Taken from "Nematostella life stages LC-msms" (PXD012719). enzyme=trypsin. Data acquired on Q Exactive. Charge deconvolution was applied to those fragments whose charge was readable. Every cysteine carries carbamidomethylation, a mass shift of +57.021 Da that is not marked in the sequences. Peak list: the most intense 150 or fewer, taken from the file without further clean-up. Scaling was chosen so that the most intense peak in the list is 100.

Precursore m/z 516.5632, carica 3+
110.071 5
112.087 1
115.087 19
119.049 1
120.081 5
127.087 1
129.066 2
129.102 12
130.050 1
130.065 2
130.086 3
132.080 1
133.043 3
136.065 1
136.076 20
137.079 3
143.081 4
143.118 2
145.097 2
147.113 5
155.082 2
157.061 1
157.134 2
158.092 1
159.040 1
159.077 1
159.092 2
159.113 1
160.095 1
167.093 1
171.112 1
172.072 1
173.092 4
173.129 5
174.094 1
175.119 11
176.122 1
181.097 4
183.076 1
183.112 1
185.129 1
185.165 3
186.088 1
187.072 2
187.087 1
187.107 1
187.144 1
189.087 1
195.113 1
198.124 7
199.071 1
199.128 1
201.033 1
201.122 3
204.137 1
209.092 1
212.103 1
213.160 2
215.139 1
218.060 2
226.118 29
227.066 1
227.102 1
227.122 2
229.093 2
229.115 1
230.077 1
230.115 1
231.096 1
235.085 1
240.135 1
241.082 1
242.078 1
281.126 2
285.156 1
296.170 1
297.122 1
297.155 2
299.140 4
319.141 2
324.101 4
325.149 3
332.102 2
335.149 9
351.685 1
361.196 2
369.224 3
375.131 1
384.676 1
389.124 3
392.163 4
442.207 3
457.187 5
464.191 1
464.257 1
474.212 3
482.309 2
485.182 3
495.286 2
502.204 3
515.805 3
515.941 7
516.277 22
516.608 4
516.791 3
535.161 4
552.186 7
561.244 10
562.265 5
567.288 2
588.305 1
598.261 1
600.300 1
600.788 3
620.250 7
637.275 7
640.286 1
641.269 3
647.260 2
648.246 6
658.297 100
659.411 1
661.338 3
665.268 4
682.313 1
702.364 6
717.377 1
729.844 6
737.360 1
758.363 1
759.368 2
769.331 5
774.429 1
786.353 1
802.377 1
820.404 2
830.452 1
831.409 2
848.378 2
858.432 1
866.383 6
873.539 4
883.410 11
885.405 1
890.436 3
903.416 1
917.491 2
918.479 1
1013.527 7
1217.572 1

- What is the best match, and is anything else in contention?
  YCGNGIPQPPECR
Probability: 0.99

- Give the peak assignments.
  112.087 imm. R-NH3; 133.043 imm. C(cam); 136.076 imm. Y; 137.079 imm. Y isotope; 143.118 internal GI-CO; 158.092 y1-NH3; 171.112 internal GI; 172.072 internal GN; 175.119 y1; 176.122 y1 isotope; 195.113 internal PP; 198.124 internal PQ-CO; 199.128 internal PQ-CO isotope; 209.092 internal PE-H2O; 218.060 internal CG; 226.118 internal PQ; 227.102 internal PE; 227.122 internal PQ isotope; 229.093 internal GNG; 281.126 y4++; 285.156 internal NGI; 324.101 b2; 332.102 internal CGN; 335.149 y2; 384.676 y6-H2O++; 389.124 internal CGNG; 442.207 y7++; 464.191 y3; 535.161 b5-NH3; 552.186 b5; 561.244 y4; 637.275 a6; 640.286 y5-H2O; 641.269 y5-NH3; 647.260 b6-H2O; 648.246 b6-NH3; 658.297 y5; 665.268 b6; 769.331 y6-NH3; 786.353 y6; 866.383 y7-NH3; 883.410 y7

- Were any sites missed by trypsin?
  None were missed.

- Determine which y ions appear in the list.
  y1, y2, y3, y4, y5, y6 and y7.